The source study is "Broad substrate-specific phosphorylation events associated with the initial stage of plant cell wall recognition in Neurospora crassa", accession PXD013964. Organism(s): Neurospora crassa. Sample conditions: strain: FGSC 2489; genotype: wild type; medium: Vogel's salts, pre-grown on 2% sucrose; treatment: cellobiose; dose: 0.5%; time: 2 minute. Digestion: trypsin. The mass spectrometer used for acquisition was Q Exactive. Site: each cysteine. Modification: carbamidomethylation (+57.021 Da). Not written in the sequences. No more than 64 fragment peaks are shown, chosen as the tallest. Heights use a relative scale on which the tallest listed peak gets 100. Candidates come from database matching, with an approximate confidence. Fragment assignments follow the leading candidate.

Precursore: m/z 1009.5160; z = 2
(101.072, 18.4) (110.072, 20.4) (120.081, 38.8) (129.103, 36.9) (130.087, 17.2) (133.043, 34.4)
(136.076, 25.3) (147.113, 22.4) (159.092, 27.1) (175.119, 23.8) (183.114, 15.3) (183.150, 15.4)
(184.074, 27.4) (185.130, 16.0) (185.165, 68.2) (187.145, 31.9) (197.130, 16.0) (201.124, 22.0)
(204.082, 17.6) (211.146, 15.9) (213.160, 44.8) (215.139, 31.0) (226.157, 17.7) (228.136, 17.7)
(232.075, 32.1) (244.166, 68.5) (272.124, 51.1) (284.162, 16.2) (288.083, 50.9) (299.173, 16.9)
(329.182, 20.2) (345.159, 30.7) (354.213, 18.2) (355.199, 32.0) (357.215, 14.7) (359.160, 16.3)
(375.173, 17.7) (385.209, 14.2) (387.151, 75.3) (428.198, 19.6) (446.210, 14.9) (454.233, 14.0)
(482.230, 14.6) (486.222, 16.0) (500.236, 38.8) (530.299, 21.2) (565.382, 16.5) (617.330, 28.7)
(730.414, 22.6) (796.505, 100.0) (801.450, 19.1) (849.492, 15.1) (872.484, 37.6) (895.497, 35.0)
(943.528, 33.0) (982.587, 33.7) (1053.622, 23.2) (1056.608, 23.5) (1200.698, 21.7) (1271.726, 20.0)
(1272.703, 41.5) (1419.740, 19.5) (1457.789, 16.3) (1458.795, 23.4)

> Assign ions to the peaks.
147.11 y1
244.17 y2
530.30 y5
617.33 y6
730.41 y7
801.45 y8
872.48 y9
943.53 y10
1056.61 y11
1419.74 y14
213.16 b2
385.21 b4
500.24 b5
129.10 y1-H2O
130.09 y1-NH3
226.16 y2-H2O
354.21 y3-H2O
355.20 y3-NH3
482.23 b5-H2O
185.17 a2
357.22 a4
272.12 int. VDG
288.08 int. DGD
387.15 int. VDGD
101.07 imm Q
120.08 imm F

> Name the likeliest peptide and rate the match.
IVDGDVFSELAAALSSAQPK
How sure: high